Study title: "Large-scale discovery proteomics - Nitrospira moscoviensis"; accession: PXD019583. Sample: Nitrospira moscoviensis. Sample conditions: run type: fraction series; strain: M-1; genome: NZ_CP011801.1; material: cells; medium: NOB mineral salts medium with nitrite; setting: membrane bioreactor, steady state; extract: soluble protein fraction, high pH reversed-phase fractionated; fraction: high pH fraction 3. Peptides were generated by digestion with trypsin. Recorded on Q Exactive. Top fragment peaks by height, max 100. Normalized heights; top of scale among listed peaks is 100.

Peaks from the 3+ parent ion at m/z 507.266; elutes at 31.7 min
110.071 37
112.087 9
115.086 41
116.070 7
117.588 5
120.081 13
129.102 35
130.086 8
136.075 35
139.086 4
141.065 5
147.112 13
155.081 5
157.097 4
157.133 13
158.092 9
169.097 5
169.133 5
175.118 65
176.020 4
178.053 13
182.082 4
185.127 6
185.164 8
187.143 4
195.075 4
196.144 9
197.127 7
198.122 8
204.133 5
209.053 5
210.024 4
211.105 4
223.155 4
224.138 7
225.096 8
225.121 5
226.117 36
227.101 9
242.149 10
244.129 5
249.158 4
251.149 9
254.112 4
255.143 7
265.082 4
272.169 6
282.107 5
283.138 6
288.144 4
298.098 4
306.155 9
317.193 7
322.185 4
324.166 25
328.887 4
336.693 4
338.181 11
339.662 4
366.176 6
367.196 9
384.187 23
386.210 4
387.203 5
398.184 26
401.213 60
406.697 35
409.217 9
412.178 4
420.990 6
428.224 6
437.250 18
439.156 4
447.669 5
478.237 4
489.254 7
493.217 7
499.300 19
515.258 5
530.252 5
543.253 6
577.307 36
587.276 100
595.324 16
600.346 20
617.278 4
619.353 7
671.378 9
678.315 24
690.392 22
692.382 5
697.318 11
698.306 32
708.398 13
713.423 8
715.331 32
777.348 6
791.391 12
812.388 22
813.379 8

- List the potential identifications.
  1. VSHLASLPQGEPER	99%

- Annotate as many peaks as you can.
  {"y5": 587.276, "y1": 175.118, "y3": 401.213, "imm H": 110.071, "int. PQ": 226.117, "b6-18": 577.307, "y7^2": 406.697, "y6": 715.331, "y6-17": 698.306, "y7-17^2": 398.184, "b3": 324.166, "y3-17": 384.187, "b7-18": 690.392, "y7": 812.388, "b4": 437.250, "b6": 595.324, "int. LA-28": 157.133, "b7": 708.398, "int. SHL": 338.181, "y6-18": 697.318, "imm R-17": 112.087, "int. HL": 251.149, "int. SHLA": 409.217, "b3-18": 306.155, "int. EP": 227.101, "y1-17": 158.092, "int. SH": 225.096, "int. PQ-28": 198.122, "int. PQG": 283.138, "int. LA": 185.127, "b2-18": 169.097, "y4": 530.252, "int. PQGE": 412.178, "int. HLA": 322.185, "int. HL-28": 223.155}

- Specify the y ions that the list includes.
  y1, y3, y4, y5, y6 and y7.